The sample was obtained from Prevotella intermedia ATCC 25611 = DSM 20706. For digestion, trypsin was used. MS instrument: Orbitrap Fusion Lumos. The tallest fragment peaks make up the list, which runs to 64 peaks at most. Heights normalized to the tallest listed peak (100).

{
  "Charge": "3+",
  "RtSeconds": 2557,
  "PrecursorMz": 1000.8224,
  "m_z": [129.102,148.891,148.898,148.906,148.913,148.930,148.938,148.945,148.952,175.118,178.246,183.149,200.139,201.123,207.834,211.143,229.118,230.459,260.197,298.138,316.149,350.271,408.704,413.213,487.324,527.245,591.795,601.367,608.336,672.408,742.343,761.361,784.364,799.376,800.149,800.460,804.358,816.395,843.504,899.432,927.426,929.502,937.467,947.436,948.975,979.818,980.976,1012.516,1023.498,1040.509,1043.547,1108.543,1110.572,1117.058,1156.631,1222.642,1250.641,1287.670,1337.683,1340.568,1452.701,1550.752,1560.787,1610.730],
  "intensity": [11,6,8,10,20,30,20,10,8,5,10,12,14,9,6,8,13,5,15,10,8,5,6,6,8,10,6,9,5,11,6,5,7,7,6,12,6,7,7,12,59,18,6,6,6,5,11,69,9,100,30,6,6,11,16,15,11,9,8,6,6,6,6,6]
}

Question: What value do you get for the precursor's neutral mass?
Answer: Evaluating 3 × (m/z − 1.00728) gives 2999.445 Da.

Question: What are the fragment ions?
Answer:
  260.197 y2+
  487.324 y4+
  601.367 y5+
  672.408 y6+
  800.460 y7+
  929.502 y8+
  1043.547 y9+
  1156.631 y10+
  1287.670 y11+
  980.976 y17++
  742.343 b6+
  799.376 b7+
  927.426 b8+
  1040.509 b9+
  1250.641 b11+
  1337.683 b12+
  129.102 y1-H2O+
  948.975 y17-CH4SO++
  899.432 a8+
  1012.516 a9+
  183.149 int(LP-CO)
  201.123 int(LS)
  211.143 int(LP)
  413.213 int(ANNI)
  527.245 int(PLSND)

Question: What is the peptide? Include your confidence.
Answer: VRNENEGQLPLSNDM[+15.9949]MLNEQANNILK
Match confidence: very likely
Lower-ranked matches: VRNENEGQLPLSNDMM[+15.9949]LNEQANNILK (long shot)
Localization is not certain.

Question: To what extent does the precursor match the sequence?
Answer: The calculated value is m/z 1000.8220, and the resulting error is +0.4 ppm.

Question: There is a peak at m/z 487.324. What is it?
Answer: The signal at m/z 487.324 corresponds to y4+, namely the last 4 residues (NILK), charge 1+.

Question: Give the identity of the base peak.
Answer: That peak, m/z 1040.509, is b9+: the first 9 residues (VRNENEGQL), charge 1+.